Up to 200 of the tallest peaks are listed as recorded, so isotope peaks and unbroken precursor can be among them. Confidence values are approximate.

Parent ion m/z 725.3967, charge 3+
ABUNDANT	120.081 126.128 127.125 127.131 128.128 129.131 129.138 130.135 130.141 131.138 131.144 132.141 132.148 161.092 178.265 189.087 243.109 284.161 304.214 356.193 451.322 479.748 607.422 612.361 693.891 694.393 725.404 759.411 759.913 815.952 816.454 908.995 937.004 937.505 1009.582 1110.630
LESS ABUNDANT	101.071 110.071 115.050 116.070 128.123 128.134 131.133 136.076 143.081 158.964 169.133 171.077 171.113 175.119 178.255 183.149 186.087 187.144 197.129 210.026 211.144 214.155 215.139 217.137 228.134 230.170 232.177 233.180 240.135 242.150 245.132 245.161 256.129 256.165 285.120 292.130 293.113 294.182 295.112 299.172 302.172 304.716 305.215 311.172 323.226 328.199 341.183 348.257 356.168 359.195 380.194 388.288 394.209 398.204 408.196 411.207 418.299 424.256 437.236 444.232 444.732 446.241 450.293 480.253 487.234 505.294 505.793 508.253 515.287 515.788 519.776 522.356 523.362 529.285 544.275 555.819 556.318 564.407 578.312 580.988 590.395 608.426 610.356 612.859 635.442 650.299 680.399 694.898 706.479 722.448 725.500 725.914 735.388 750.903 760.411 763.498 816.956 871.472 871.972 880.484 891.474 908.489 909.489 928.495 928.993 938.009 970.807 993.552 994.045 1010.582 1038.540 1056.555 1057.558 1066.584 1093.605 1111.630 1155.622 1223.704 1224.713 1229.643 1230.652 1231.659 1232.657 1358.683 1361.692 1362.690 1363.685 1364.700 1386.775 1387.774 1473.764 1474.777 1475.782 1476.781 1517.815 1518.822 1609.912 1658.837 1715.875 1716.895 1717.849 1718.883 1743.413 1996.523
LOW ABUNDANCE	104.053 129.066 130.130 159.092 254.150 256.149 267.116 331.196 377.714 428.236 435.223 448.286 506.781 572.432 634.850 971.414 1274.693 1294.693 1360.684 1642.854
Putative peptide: STIGGQIMYLTGMVDK[TMTpro]R
Estimated probability: 0.99
Next best: none
Modified residues: a TMTpro tag on K16 | Chemical formula: C88[13C]7H161N23[15N]2O28S2 | Share of listed intensity explained: 67% | Backbone bonds with an ion: 12 of 16 | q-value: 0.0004 | Source protein: Eukaryotic peptide chain release factor GTP-binding subunit ERF3A (Gspt1, Q8R050) | Location: 225-241 | Measured neutral mass: 2173.168 Da
Annotation: 175.119 is y1 +R | 607.422 is y2 +K[TMTpro] | 304.214 is y2^2 | 722.448 is y3 +D | 1009.582 is y6 +GMV | 505.294 is y6^2 | 1110.630 is y7 +T | 555.819 is y7^2 | 1223.704 is y8 +L | 612.361 is y8^2 | 1386.775 is y9 +Y | 693.891 is y9^2 | 1517.815 is y10 +M | 759.411 is y10^2 | 815.952 is y11^2 +I | 908.489 is y13^2 +GQ | 937.004 is y14^2 +G | 993.552 is y15^2 +I | 189.087 is b2 +ST | 302.172 is b3 +I | 359.195 is b4 +G | 544.275 is b6 +GQ | 590.395 is y2-17 | 1093.605 is y7-17 | 750.903 is y10-17^2 | 871.472 is y12-17^2 | 928.495 is y14-17^2 | 171.077 is b2-18 | 284.161 is b3-18 | 341.183 is b4-18 | 398.204 is b5-18 | 161.092 is a2 | 331.196 is a4 | 228.134 is int(IGG) | 243.109 is int(GGQ) | 299.172 is int(GQI) | 356.193 is int(IGGQ) | 408.196 is int(IMY) | 435.223 is int(YLTG) | 101.071 is imm. Q | 104.053 is imm. M | 136.076 is imm. Y | 305.215 is whole tag | 126.128 is reporter ion | 127.125 is reporter ion | 127.131 is reporter ion | 128.123 is reporter ion | 128.128 is reporter ion | 128.134 is reporter ion | 129.131 is reporter ion | 129.138 is reporter ion | 130.130 is reporter ion | 130.135 is reporter ion | 130.141 is reporter ion | 131.133 is reporter ion | 131.138 is reporter ion | 131.144 is reporter ion | 132.141 is reporter ion | 132.148 is reporter ion | 304.716 is y2^2+i | 505.793 is y6^2+i | 556.318 is y7^2+i | 608.426 is y2+i | 612.859 is y8^2+i | 694.393 is y9^2+i | 694.898 is y9^2+2i | 759.913 is y10^2+i | 760.411 is y10^2+2i | 816.454 is y11^2+i | 816.956 is y11^2+2i | 871.972 is y12-17^2+i | 908.995 is y13^2+i | 909.489 is y13^2+2i | 928.993 is y14-17^2+i | 937.505 is y14^2+i | 938.009 is y14^2+2i | 994.045 is y15^2+i | 1010.582 is y6+i | 1111.630 is y7+i | 1224.713 is y8+i | 1387.774 is y9+i | 1518.822 is y10+i

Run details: organism=Mus musculus. Conditions of this sample: material: heart. Digestion was done with trypsin. Mass spectrometer: Orbitrap Fusion Lumos. Fragmentation method: HCD.